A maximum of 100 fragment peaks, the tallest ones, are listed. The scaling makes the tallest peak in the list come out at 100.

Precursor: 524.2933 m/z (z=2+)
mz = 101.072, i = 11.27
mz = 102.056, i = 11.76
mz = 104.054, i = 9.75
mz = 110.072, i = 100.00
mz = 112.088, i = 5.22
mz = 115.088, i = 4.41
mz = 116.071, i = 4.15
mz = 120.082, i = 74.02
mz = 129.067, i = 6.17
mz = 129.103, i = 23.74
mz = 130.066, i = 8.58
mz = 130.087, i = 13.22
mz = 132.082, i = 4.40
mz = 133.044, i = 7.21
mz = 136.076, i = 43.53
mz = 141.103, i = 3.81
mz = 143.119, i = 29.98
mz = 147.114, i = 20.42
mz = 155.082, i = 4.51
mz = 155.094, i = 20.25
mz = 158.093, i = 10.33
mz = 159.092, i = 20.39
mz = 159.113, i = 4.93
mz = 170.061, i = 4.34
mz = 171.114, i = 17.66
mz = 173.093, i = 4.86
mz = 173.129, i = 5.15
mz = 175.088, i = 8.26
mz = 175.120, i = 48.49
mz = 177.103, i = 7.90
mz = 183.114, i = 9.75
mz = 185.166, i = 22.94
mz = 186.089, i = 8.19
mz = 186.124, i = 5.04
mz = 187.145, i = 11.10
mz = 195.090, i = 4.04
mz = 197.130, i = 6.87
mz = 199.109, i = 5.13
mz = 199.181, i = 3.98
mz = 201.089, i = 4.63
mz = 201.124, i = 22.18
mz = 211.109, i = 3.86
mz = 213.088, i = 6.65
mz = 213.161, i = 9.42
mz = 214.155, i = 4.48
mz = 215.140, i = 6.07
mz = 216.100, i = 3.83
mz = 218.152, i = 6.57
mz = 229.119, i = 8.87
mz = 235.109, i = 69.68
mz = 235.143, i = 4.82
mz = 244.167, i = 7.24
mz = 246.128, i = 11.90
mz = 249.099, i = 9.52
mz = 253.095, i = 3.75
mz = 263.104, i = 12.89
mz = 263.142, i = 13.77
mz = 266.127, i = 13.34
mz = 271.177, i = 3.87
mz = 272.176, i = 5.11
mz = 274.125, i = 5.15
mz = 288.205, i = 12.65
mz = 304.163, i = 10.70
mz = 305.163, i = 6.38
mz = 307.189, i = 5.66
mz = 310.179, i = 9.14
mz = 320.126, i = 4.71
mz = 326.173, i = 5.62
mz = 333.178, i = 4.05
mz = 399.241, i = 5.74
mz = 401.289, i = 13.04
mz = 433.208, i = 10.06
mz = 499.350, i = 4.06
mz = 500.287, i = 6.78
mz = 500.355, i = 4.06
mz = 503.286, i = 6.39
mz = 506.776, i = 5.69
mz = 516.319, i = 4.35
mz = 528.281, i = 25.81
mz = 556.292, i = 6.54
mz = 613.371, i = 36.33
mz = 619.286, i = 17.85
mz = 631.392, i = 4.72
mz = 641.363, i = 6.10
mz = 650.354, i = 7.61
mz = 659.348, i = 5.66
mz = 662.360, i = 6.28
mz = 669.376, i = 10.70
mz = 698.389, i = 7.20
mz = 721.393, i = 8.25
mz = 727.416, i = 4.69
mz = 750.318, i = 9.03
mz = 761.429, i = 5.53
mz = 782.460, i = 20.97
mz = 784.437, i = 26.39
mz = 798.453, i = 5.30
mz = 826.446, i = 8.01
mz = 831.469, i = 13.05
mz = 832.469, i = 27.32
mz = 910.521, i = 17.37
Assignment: HQILSFFR (near certain, 99%)
Mods: none
Theoretical neutral mass: 1046.5661 Da
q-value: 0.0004
From protein: Phospholipid/glycerol acyltransferase domain-containing protein (CAALFM_C209070CA, A0A1D8PIC6)
Protein positions: 511-518
Precursor neutral mass: 1046.572 Da
Interpreted peaks:
- imm(H), 110.072
- imm(F), 120.082
- y1, 175.120
- y6, 782.460
- y7, 910.521
- b2, 266.127
- imm(Q), 101.072
- y5, 669.376
- y1-NH3, 158.093
- b2-NH3, 249.099
- y4, 556.292
- y2-NH3, 305.163
- imm(R-NH3), 112.088
Probable second peptide in the scan: DFGNPDLLR (2+, m/z 523.77): b2 263.104, y2 288.205, b3 320.126, y3 401.289, y4 516.319, y5 613.371, y6 727.416, y7 784.437

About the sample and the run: Organism: Candida albicans. Sample conditions: material: isolated mitochondria; extract: FASP trypsin digest. Proteins were digested with trypsin. The fragmentation method was HCD, and the measurements were made on LTQ Orbitrap Elite.